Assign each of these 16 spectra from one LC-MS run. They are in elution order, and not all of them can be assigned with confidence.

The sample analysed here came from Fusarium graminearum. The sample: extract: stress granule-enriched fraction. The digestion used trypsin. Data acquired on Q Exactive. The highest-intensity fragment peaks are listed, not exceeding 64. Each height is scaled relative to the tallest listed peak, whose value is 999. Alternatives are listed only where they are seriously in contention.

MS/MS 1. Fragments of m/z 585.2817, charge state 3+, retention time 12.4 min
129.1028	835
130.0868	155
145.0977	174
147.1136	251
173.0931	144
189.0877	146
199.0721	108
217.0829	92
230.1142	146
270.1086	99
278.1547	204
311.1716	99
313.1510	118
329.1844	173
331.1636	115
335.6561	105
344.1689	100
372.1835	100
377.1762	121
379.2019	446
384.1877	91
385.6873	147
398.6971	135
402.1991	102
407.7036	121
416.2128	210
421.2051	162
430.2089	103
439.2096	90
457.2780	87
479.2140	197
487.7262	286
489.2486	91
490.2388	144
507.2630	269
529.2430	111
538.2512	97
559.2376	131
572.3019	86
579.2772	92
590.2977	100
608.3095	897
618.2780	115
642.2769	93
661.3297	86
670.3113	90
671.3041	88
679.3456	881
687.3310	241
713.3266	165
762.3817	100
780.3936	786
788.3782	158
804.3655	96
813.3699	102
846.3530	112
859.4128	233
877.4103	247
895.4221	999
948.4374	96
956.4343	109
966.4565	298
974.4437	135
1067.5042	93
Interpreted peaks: 147.1136 is y(1); 278.1547 is y(2); 379.2019 is y(3); 507.2630 is y(4); 608.3095 is y(5); 679.3456 is y(6); 780.3936 is y(7); 895.4221 is y(8); 966.4565 is y(9); 1067.5042 is y(10); 713.3266 is y(13)^2+; 813.3699 is y(15)^2+; 329.1844 is b(3); 457.2780 is b(4); 572.3019 is b(5); 687.3310 is b(6); 344.1689 is b(6)^2+; 788.3782 is b(7); 859.4128 is b(8); 430.2089 is b(8)^2+; 974.4437 is b(9); 487.7262 is b(9)^2+; 538.2512 is b(10)^2+; 804.3655 is b(15)^2+; 129.1028 is y(1)-H2O; 130.0868 is y(1)-NH3; 489.2486 is y(4)-H2O; 490.2388 is y(4)-NH3; 590.2977 is y(5)-H2O; 661.3297 is y(6)-H2O; 762.3817 is y(7)-H2O; 877.4103 is y(8)-H2O; 439.2096 is y(8)-H2O^2+; 948.4374 is y(9)-H2O; 311.1716 is b(3)-H2O; 670.3113 is b(6)-NH3; 335.6561 is b(6)-NH3^2+; 385.6873 is b(7)-H2O^2+; 421.2051 is b(8)-H2O^2+; 956.4343 is b(9)-H2O; 479.2140 is b(9)-NH3^2+; 529.2430 is b(10)-H2O^2+; 579.2772 is prec-H2O^3+; 145.0977 is internal-TA-CO; 173.0931 is internal-TA; 189.0877 is internal-DT-CO; 199.0721 is internal-DT-H2O; 217.0829 is internal-DT; 230.1142 is internal-TQ; 313.1510 is internal-TQT-H2O; 331.1636 is internal-TQT; 402.1991 is internal-TATQ
Proposed peptide: KAEKDDTADTATQTMK
Reliability: 0.99

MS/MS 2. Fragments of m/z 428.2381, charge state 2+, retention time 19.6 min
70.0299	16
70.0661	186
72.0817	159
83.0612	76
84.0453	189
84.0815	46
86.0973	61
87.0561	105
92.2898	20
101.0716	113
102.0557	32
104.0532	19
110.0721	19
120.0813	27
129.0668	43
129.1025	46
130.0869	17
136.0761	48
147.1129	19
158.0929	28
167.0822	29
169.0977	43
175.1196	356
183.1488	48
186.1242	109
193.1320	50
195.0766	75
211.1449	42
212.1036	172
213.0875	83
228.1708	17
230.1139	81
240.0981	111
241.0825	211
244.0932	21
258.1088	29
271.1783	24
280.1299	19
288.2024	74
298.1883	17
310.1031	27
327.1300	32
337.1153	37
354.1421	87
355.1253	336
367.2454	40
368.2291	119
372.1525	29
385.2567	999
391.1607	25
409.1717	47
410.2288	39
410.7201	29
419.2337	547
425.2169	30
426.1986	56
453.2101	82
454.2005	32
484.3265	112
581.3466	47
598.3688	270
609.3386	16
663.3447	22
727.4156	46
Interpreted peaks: 175.1196 is y(1); 288.2024 is y(2); 385.2567 is y(3); 484.3265 is y(4); 598.3688 is y(5); 727.4156 is y(6); 258.1088 is b(2); 372.1525 is b(3); 158.0929 is y(1)-NH3; 271.1783 is y(2)-NH3; 367.2454 is y(3)-H2O; 368.2291 is y(3)-NH3; 581.3466 is y(5)-NH3; 240.0981 is b(2)-H2O; 241.0825 is b(2)-NH3; 354.1421 is b(3)-H2O; 355.1253 is b(3)-NH3; 453.2101 is b(4)-H2O; 663.3447 is b(6)-H2O; 101.0716 is a(1); 230.1139 is a(2); 419.2337 is prec-H2O^2+; 183.1488 is internal-PI-CO; 211.1449 is internal-PI; 244.0932 is internal-EN; 70.0661 is Imm-P; 72.0817 is Imm-V; 84.0453 is Imm-E-H2O; 86.0973 is Imm-L/I; 87.0561 is Imm-N; 102.0557 is Imm-E
Proposed peptide: QENVPIR
Reliability: 0.99

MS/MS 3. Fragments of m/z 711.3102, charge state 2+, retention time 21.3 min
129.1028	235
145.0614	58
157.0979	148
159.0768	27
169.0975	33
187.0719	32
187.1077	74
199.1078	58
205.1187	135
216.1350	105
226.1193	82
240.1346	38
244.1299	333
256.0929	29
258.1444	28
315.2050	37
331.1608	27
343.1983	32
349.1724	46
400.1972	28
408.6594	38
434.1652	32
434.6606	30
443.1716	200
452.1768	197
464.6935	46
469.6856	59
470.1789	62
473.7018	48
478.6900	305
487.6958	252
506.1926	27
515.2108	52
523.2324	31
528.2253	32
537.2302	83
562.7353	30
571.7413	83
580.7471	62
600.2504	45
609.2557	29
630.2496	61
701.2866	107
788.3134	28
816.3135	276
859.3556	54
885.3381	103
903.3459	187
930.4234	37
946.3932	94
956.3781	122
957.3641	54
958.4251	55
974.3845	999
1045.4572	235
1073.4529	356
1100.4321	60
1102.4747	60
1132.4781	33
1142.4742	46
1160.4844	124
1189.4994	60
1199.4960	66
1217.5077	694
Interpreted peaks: 205.1187 is y(2); 349.1724 is y(4); 400.1972 is b(3); 630.2496 is b(5); 701.2866 is b(6); 816.3135 is b(7); 408.6594 is b(7)^2+; 903.3459 is b(8); 452.1768 is b(8)^2+; 974.3845 is b(9); 487.6958 is b(9)^2+; 1073.4529 is b(10); 537.2302 is b(10)^2+; 1160.4844 is b(11); 580.7471 is b(11)^2+; 1217.5077 is b(12); 609.2557 is b(12)^2+; 187.1077 is y(2)-H2O; 244.1299 is y(3)-H2O; 331.1608 is y(4)-H2O; 885.3381 is b(8)-H2O; 443.1716 is b(8)-H2O^2+; 956.3781 is b(9)-H2O; 957.3641 is b(9)-NH3; 478.6900 is b(9)-H2O^2+; 528.2253 is b(10)-H2O^2+; 1142.4742 is b(11)-H2O; 571.7413 is b(11)-H2O^2+; 1199.4960 is b(12)-H2O; 600.2504 is b(12)-H2O^2+; 788.3134 is a(7); 946.3932 is a(9); 1045.4572 is a(10); 129.1028 is internal-GV-CO; 145.0614 is internal-SG; 157.0979 is internal-GV; 159.0768 is internal-SA; 187.0719 is internal-DA; 240.1346 is internal-SAV-H2O; 258.1444 is internal-SAV; 343.1983 is internal-VSGV
Proposed peptide: DQRDDADSAVSGVS
Reliability: 0.99

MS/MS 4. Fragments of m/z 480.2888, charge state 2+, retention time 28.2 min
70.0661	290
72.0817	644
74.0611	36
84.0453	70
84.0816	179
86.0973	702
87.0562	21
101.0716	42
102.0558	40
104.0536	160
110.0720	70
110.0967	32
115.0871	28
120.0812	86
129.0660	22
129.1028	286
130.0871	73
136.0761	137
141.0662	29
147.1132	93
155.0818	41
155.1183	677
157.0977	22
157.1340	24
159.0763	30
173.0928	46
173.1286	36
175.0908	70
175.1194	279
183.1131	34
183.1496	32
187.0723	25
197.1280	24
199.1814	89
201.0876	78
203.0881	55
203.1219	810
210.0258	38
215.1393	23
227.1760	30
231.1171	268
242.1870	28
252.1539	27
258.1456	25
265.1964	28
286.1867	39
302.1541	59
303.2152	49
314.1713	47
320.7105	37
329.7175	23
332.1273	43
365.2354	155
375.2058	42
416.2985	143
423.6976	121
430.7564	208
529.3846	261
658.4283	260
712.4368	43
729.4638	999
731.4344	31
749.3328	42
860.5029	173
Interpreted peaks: 175.1194 is y(1); 303.2152 is y(2); 416.2985 is y(3); 529.3846 is y(4); 265.1964 is y(4)^2+; 658.4283 is y(5); 329.7175 is y(5)^2+; 729.4638 is y(6); 365.2354 is y(6)^2+; 860.5029 is y(7); 430.7564 is y(7)^2+; 231.1171 is b(2); 302.1541 is b(3); 286.1867 is y(2)-NH3; 320.7105 is y(5)-H2O^2+; 712.4368 is y(6)-NH3; 203.1219 is a(2); 173.0928 is internal-AE-CO; 199.1814 is internal-IL-CO; 201.0876 is internal-AE; 227.1760 is internal-IL; 242.1870 is internal-LK; 314.1713 is internal-AEI; 332.1273 is internal-MAE; 72.0817 is Imm-V; 84.0453 is Imm-E-H2O; 84.0816 is Imm-K-NH3; 86.0973 is Imm-L/I; 102.0558 is Imm-E; 104.0536 is Imm-M
Proposed peptide: VMAEILKR
Reliability: 0.99

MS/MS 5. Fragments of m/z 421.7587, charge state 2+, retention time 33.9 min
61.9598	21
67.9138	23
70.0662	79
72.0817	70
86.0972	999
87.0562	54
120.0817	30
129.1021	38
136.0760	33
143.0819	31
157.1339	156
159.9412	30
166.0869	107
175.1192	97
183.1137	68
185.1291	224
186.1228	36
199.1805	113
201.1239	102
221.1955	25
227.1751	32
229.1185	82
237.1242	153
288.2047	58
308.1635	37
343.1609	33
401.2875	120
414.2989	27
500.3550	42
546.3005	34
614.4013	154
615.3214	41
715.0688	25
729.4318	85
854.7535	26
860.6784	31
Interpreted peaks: 175.1192 is y(1); 288.2047 is y(2); 401.2875 is y(3); 500.3550 is y(4); 614.4013 is y(5); 729.4318 is y(6); 229.1185 is b(2); 343.1609 is b(3); 201.1239 is a(2); 199.1805 is internal-IL-CO; 227.1751 is internal-IL; 72.0817 is Imm-V; 86.0972 is Imm-L/I; 87.0562 is Imm-N
Proposed peptide: LDNVILR
Reliability: 0.99

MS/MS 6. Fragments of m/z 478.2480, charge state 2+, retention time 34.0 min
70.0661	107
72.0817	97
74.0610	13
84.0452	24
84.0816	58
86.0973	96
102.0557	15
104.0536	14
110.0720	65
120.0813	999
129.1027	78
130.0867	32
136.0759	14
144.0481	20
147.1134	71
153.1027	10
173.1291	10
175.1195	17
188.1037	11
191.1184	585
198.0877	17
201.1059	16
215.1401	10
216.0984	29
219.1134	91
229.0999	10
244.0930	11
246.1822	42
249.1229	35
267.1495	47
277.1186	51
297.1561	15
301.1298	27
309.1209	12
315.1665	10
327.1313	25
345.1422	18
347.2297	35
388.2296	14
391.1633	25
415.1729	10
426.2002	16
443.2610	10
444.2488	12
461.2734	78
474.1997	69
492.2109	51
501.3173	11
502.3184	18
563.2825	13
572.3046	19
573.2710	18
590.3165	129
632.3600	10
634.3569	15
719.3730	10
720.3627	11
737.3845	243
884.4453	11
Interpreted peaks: 147.1134 is y(1); 246.1822 is y(2); 347.2297 is y(3); 461.2734 is y(4); 590.3165 is y(5); 737.3845 is y(6); 219.1134 is b(2); 129.1027 is y(1)-H2O; 130.0867 is y(1)-NH3; 443.2610 is y(4)-H2O; 444.2488 is y(4)-NH3; 572.3046 is y(5)-H2O; 719.3730 is y(6)-H2O; 720.3627 is y(6)-NH3; 201.1059 is b(2)-H2O; 191.1184 is a(2); 188.1037 is internal-NT-CO; 198.0877 is internal-NT-H2O; 216.0984 is internal-NT; 244.0930 is internal-EN; 249.1229 is internal-FE-CO; 277.1186 is internal-FE; 297.1561 is internal-NTV-H2O; 315.1665 is internal-NTV; 327.1313 is internal-ENT-H2O; 345.1422 is internal-ENT; 391.1633 is internal-FEN; 492.2109 is internal-FENT; 72.0817 is Imm-V; 74.0610 is Imm-T; 84.0452 is Imm-E-H2O; 84.0816 is Imm-K-NH3; 102.0557 is Imm-E; 120.0813 is Imm-F
Proposed peptide: AFFENTVK
Reliability: 0.99

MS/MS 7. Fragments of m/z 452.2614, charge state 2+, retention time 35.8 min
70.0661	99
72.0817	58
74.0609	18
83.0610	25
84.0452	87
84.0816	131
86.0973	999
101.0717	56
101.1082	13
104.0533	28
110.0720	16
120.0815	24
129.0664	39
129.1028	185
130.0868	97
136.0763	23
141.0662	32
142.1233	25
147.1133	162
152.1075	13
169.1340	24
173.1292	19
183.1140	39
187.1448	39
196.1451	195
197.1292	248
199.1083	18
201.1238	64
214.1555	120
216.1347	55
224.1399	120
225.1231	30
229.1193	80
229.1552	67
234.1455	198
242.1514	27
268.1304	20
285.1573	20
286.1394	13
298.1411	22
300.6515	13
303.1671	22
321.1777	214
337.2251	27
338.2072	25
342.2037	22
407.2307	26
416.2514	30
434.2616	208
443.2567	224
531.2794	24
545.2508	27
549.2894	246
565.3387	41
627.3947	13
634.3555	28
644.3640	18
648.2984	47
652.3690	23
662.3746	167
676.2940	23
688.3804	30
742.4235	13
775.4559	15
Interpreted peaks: 147.1133 is y(1); 234.1455 is y(2); 321.1777 is y(3); 434.2616 is y(4); 549.2894 is y(5); 662.3746 is y(6); 775.4559 is y(7); 242.1514 is b(2); 129.1028 is y(1)-H2O; 130.0868 is y(1)-NH3; 216.1347 is y(2)-H2O; 303.1671 is y(3)-H2O; 416.2514 is y(4)-H2O; 531.2794 is y(5)-H2O; 644.3640 is y(6)-H2O; 224.1399 is b(2)-H2O; 225.1231 is b(2)-NH3; 337.2251 is b(3)-H2O; 338.2072 is b(3)-NH3; 565.3387 is b(5)-H2O; 652.3690 is b(6)-H2O; 101.0717 is a(1); 214.1555 is a(2); 443.2567 is prec-H2O^2+; 173.1292 is internal-LS-CO; 183.1140 is internal-LS-H2O; 201.1238 is internal-LS; 229.1193 is internal-LD; 342.2037 is internal-LLD; 84.0452 is Imm-Q-NH3; 84.0816 is Imm-K-NH3; 86.0973 is Imm-L/I; 101.1082 is Imm-K
Proposed peptide: QLLDLSSK
Reliability: 0.99

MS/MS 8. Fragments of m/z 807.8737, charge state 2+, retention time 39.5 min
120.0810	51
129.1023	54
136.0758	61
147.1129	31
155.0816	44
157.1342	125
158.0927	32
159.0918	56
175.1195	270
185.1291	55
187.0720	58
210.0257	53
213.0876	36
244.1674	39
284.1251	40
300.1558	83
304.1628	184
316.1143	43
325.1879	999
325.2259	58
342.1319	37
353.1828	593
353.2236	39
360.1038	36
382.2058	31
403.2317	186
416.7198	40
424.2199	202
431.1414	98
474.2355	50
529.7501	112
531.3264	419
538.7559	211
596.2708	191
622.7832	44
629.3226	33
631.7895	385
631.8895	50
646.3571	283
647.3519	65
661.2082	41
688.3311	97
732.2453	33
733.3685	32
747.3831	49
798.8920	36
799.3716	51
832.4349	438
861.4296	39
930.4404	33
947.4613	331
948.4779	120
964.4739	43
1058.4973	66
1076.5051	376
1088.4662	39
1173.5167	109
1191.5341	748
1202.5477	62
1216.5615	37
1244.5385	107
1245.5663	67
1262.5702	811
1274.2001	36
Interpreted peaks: 175.1195 is y(1); 304.1628 is y(2); 403.2317 is y(3); 531.3264 is y(4); 646.3571 is y(5); 832.4349 is y(6); 947.4613 is y(7); 474.2355 is y(7)^2+; 1076.5051 is y(8); 538.7559 is y(8)^2+; 1191.5341 is y(9); 596.2708 is y(9)^2+; 1262.5702 is y(10); 631.7895 is y(10)^2+; 688.3311 is y(11)^2+; 353.1828 is b(4); 424.2199 is b(5); 158.0927 is y(1)-NH3; 629.3226 is y(5)-NH3; 930.4404 is y(7)-NH3; 1058.4973 is y(8)-H2O; 529.7501 is y(8)-H2O^2+; 1173.5167 is y(9)-H2O; 622.7832 is y(10)-H2O^2+; 325.1879 is a(4); 157.1342 is internal-AI-CO; 185.1291 is internal-AI; 187.0720 is internal-AD; 300.1558 is internal-IAD; 316.1143 is internal-ADE; 360.1038 is internal-DED; 431.1414 is internal-ADED; 159.0918 is Imm-W
Proposed peptide: [Gln->pyro-Glu]-QGAIADEDWDKVER
Reliability: 0.99

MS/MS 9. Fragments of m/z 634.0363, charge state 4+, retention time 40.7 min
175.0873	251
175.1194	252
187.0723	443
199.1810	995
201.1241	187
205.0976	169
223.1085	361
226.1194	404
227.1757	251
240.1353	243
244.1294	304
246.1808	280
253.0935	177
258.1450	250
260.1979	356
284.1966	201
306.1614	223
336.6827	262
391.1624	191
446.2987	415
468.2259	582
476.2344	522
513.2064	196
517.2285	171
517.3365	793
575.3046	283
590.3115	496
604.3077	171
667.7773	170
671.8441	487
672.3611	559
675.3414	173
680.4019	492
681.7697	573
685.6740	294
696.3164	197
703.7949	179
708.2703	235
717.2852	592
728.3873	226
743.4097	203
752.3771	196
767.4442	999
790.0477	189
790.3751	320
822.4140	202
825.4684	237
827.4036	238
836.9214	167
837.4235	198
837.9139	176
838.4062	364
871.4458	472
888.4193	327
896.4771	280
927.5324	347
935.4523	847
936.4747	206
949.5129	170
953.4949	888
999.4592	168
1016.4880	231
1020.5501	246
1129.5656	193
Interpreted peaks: 246.1808 is y(2); 446.2987 is y(4); 517.3365 is y(5); 680.4019 is y(6); 896.4771 is y(8); 953.4949 is y(9); 244.1294 is b(2); 517.2285 is b(5); 681.7697 is b(13)^2+; 717.2852 is b(14)^2+; 936.4747 is y(9)-NH3; 226.1194 is b(2)-H2O
Proposed peptide: DKSADKDGEDDGEAFGESYASLVK
Reliability: 0.90

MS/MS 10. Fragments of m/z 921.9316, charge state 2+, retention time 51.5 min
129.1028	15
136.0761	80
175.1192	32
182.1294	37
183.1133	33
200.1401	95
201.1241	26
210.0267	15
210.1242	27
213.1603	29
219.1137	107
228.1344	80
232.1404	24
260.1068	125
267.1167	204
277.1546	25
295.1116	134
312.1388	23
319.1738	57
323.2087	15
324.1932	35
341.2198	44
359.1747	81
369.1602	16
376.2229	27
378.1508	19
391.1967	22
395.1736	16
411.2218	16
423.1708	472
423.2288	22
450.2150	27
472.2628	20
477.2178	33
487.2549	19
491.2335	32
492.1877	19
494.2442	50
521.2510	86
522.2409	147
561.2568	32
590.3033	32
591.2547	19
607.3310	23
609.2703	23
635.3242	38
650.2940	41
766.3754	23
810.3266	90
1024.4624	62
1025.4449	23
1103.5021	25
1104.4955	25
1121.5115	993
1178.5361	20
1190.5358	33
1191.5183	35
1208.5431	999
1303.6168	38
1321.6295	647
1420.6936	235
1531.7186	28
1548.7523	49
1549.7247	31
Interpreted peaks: 175.1192 is y(1); 232.1404 is y(2); 319.1738 is y(3); 450.2150 is y(4); 521.2510 is y(5); 650.2940 is y(6); 810.3266 is y(7); 1024.4624 is y(9); 1121.5115 is y(10); 561.2568 is y(10)^2+; 1208.5431 is y(11); 1321.6295 is y(12); 1420.6936 is y(13); 1548.7523 is y(14); 295.1116 is b(2); 423.1708 is b(3); 522.2409 is b(4); 635.3242 is b(5); 1103.5021 is y(10)-H2O; 1190.5358 is y(11)-H2O; 1191.5183 is y(11)-NH3; 1303.6168 is y(12)-H2O; 1531.7186 is y(14)-NH3; 766.3754 is y(14)-NH3^2+; 267.1167 is a(2); 395.1736 is a(3); 494.2442 is a(4); 607.3310 is a(5); 183.1133 is internal-LS-H2O; 200.1401 is internal-QV-CO; 201.1241 is internal-LS; 213.1603 is internal-VL; 228.1344 is internal-QV; 260.1068 is internal-MQ; 341.2198 is internal-QVL; 359.1747 is internal-MQV; 472.2628 is internal-MQVL; 136.0761 is Imm-Y
Proposed peptide: YMQVLSPTLC[Carbamidomethyl]EAMSGR
Reliability: 0.99

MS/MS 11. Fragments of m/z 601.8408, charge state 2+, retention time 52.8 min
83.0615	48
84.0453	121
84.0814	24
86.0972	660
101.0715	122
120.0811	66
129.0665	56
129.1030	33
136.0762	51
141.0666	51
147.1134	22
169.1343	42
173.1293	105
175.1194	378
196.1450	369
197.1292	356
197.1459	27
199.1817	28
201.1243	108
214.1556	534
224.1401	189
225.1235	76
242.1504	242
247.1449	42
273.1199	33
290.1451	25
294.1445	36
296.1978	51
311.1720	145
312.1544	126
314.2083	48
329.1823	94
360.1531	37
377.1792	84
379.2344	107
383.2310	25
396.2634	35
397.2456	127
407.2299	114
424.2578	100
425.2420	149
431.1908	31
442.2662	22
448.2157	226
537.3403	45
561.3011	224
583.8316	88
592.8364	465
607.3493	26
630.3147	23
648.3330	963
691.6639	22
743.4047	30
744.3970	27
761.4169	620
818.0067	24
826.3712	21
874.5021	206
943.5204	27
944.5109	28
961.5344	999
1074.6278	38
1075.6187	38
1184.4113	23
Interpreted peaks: 175.1194 is y(1); 290.1451 is y(2); 377.1792 is y(3); 448.2157 is y(4); 561.3011 is y(5); 648.3330 is y(6); 761.4169 is y(7); 874.5021 is y(8); 961.5344 is y(9); 1074.6278 is y(10); 242.1504 is b(2); 329.1823 is b(3); 442.2662 is b(4); 273.1199 is y(2)-NH3; 360.1531 is y(3)-NH3; 431.1908 is y(4)-NH3; 743.4047 is y(7)-H2O; 744.3970 is y(7)-NH3; 943.5204 is y(9)-H2O; 944.5109 is y(9)-NH3; 224.1401 is b(2)-H2O; 225.1235 is b(2)-NH3; 311.1720 is b(3)-H2O; 312.1544 is b(3)-NH3; 424.2578 is b(4)-H2O; 425.2420 is b(4)-NH3; 537.3403 is b(5)-H2O; 101.0715 is a(1); 214.1556 is a(2); 592.8364 is prec-H2O^2+; 173.1293 is internal-LS-CO; 201.1243 is internal-LS; 296.1978 is internal-LSL-H2O; 314.2083 is internal-LSL; 84.0453 is Imm-Q-NH3; 86.0972 is Imm-L/I
Proposed peptide: QLSLLSLASDR
Reliability: 0.99

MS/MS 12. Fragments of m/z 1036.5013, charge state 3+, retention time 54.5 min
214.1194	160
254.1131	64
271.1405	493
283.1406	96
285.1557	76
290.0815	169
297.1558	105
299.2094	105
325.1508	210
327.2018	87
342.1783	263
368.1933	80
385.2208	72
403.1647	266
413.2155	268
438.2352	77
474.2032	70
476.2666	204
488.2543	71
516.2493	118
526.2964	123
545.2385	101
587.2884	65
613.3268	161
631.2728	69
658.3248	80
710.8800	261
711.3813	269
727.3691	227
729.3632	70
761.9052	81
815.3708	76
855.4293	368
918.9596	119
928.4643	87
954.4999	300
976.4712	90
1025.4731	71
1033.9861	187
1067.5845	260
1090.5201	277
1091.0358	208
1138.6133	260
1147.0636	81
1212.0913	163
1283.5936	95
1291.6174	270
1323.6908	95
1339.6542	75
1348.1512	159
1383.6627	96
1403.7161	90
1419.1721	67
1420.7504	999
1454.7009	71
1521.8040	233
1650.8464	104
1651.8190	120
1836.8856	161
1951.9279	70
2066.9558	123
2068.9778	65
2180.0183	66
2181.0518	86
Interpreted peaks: 476.2666 is y(4); 613.3268 is y(5); 727.3691 is y(6); 855.4293 is y(7); 954.4999 is y(8); 1067.5845 is y(9); 1138.6133 is y(10); 1323.6908 is y(12); 1420.7504 is y(13); 710.8800 is y(13)^2+; 1521.8040 is y(14); 1650.8464 is y(15); 1836.8856 is y(17); 918.9596 is y(17)^2+; 1951.9279 is y(18); 976.4712 is y(18)^2+; 2066.9558 is y(19); 1033.9861 is y(19)^2+; 2180.0183 is y(20); 1090.5201 is y(20)^2+; 1147.0636 is y(21)^2+; 1291.6174 is y(23)^2+; 1348.1512 is y(24)^2+; 1383.6627 is y(25)^2+; 1419.1721 is y(26)^2+; 1454.7009 is y(27)^2+; 271.1405 is b(3); 342.1783 is b(4); 413.2155 is b(5); 526.2964 is b(6); 815.3708 is b(8); 928.4643 is b(9); 1403.7161 is y(13)-NH3; 1025.4731 is y(19)-NH3^2+; 1339.6542 is y(24)-NH3^2+; 254.1131 is b(3)-NH3; 325.1508 is b(4)-NH3; 385.2208 is a(5); 214.1194 is internal-AAA; 283.1406 is internal-PGQ; 290.0815 is internal-C[Carbamidomethyl]E; 327.2018 is internal-AAAI; 403.1647 is internal-IC[Carbamidomethyl]E; 474.2032 is internal-AIC[Carbamidomethyl]E; 516.2493 is internal-IC[Carbamidomethyl]EI; 711.3813 is y(13)^2+ M+1
Proposed peptide: AQAAAIC[Carbamidomethyl]EIIDDGEETPGQALVQNHGMLR
Reliability: 0.99

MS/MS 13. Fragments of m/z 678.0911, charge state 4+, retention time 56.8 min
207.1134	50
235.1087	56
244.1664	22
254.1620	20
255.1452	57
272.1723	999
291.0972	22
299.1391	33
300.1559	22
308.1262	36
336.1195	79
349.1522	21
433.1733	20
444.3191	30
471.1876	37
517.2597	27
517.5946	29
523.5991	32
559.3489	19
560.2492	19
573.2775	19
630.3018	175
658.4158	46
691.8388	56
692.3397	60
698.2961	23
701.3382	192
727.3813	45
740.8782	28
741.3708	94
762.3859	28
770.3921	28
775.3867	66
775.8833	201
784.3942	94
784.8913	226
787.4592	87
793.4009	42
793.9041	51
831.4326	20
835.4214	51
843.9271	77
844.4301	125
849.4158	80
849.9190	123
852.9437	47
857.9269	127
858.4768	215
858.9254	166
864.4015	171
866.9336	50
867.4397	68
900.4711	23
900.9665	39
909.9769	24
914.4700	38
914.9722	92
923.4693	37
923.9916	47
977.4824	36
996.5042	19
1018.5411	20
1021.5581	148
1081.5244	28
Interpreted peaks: 272.1723 is y(2); 573.2775 is y(4); 630.3018 is y(5); 701.3382 is y(6); 864.4015 is y(7); 977.4824 is y(8); 349.1522 is b(3); 793.4009 is b(15)^2+; 866.9336 is b(16)^2+; 923.4693 is b(17)^2+; 254.1620 is y(2)-H2O; 255.1452 is y(2)-NH3; 433.1733 is b(4)-NH3; 560.2492 is b(5)-H2O; 698.2961 is b(6)-NH3; 1081.5244 is b(10)-NH3; 691.8388 is b(13)-NH3^2+; 740.8782 is b(14)-H2O^2+; 741.3708 is b(14)-NH3^2+; 784.3942 is b(15)-H2O^2+; 784.8913 is b(15)-NH3^2+; 857.9269 is b(16)-H2O^2+; 914.4700 is b(17)-H2O^2+; 914.9722 is b(17)-NH3^2+; 996.5042 is b(18)-NH3^2+; 207.1134 is internal-SF-CO; 235.1087 is internal-SF; 692.3397 is b(13)-NH3^2+ M+1; 793.9041 is b(15)^2+ M+1; 867.4397 is b(16)^2+ M+1
Proposed peptide: QGYTQHGGLRPFGVSFIYAGWDPR
Reliability: 0.90

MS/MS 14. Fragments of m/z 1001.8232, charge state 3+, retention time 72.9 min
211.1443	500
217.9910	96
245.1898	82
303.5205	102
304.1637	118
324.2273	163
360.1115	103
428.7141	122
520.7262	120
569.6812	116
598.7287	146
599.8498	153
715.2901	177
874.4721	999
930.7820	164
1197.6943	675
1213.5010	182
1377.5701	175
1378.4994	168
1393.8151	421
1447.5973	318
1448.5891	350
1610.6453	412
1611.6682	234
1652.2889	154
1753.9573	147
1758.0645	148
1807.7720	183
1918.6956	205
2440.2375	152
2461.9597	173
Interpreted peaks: 874.4721 is y(8); 1197.6943 is y(11); 1393.8151 is y(13); 1213.5010 is b(11); 1447.5973 is b(13); 1610.6453 is b(14); 598.7287 is b(11)-NH3^2+; 715.2901 is b(13)-H2O^2+; 211.1443 is internal-PL; 324.2273 is internal-PLI; 1448.5891 is b(13) M+1
Proposed peptide: DTQNGHPDSNFYAYPVPLIPVMDALTK
Reliability: 0.60

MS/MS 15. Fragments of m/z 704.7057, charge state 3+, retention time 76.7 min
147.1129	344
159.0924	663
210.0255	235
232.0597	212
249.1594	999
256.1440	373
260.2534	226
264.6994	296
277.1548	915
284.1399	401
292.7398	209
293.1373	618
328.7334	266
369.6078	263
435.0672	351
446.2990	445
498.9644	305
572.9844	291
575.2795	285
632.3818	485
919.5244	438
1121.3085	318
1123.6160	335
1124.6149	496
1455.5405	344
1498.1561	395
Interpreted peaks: 147.1129 is y(1); 446.2990 is y(4); 632.3818 is y(5); 919.5244 is y(8); 1123.6160 is y(10); 277.1548 is b(2); 249.1594 is a(2); 256.1440 is internal-PW-CO; 284.1399 is internal-PW; 159.0924 is Imm-W
Proposed peptide: LYMINAPWGFSTVWSIVK
Reliability: 0.90

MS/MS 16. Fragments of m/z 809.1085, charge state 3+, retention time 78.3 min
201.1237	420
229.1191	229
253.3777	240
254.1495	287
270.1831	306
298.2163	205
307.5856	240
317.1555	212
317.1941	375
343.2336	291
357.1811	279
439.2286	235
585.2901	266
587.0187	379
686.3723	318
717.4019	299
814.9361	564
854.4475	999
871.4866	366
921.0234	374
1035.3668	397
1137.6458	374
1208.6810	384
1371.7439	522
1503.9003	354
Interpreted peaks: 317.1941 is y(3); 717.4019 is y(7); 854.4475 is y(8); 1137.6458 is y(11); 1208.6810 is y(12); 1371.7439 is y(13); 686.3723 is y(13)^2+; 814.9361 is y(16)^2+; 871.4866 is y(17)^2+; 921.0234 is y(18)^2+; 229.1191 is b(2); 585.2901 is b(5); 201.1237 is a(2); 357.1811 is internal-ENL
Proposed peptide: EVENLVISAVYAGLLHATLDAAR
Reliability: 0.90